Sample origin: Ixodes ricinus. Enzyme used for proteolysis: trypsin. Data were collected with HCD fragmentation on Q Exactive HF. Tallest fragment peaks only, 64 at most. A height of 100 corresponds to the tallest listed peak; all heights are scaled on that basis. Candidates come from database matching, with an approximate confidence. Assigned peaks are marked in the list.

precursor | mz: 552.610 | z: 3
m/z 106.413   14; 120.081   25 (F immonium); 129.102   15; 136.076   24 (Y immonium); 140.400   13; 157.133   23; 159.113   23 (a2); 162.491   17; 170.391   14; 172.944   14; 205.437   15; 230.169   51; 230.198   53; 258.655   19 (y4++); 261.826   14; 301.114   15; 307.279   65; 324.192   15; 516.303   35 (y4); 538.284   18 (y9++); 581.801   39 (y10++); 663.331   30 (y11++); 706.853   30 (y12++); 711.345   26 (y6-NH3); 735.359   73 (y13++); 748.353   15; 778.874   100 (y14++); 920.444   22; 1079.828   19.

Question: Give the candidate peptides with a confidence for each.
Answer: VSGSYSFSLPDGRQR (confident)